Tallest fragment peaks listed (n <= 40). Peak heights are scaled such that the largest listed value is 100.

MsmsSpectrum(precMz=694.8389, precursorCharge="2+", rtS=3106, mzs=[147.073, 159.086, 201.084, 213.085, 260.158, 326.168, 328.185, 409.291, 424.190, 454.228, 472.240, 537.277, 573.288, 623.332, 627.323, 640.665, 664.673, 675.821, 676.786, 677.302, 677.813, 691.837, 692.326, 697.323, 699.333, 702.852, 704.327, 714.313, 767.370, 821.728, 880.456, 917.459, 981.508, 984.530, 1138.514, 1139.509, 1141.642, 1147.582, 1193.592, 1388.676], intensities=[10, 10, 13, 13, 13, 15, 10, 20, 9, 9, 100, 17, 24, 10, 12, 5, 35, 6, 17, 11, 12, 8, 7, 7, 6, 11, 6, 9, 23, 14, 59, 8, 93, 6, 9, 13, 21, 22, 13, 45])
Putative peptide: no peptide assigned

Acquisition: The sample derives from Cuniculiplasma divulgatum. Cells bead-beaten in ammonium bicarbonate with protease inhibitors; RapiGest denaturation, DTT/iodoacetamide, overnight trypsin digestion; glycophosphorylase B standard spiked; nanoACQUITY UPLC with SYNAPT G2-Si label-free quantification. Recorded for this sample: strain: S5 (JCM 30642T); material: cells; medium: modified DSMZ medium 88. The proteins underwent trypsin digestion.